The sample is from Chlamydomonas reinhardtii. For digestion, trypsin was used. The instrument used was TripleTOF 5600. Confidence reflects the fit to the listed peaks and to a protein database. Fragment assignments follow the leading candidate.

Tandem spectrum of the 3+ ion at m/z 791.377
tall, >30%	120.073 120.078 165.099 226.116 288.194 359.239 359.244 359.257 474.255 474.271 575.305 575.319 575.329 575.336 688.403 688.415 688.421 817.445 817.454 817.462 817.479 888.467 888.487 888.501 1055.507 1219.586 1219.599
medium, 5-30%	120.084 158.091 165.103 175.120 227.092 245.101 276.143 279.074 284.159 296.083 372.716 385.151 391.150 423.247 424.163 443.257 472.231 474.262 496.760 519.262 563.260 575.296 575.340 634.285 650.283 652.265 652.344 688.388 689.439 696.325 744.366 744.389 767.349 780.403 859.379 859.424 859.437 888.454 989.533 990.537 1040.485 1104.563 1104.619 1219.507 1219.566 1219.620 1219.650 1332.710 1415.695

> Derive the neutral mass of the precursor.
The neutral mass is 2371.109 Da, from (m/z − 1.00728) × 3.

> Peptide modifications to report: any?
Yes, phosphorylation on T8.

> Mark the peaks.
175.12 y1 | 359.24 y3 | 474.27 y4 | 575.32 y5 | 688.40 y6 | 817.45 y7 | 888.49 y8 | 989.53 y9 | 1104.56 y10 | 1219.59 y11 | 519.26 b4 | 744.37 b6 | 158.09 y1-17 | 1415.70 y13-98 | 1055.51 b9-98 | 120.08 F immonium | 990.54 y9+i

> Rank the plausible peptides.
{"FQDKPQDT(ph)IDDTAELTDALR": "confident, 99%"}

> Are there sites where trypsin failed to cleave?
None.

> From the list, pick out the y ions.
y1, y3, y4, y5, y6, y7, y8, y9, y10 and y11.

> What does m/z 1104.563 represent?
The ion y10 accounts for m/z 1104.563: the last 10 residues (DTAELTDALR), charge 1+.

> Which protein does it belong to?
Mg-protoporphyrin IX chelatase (CHLRE_05g242000v5, A8I531), residues 305 to 324.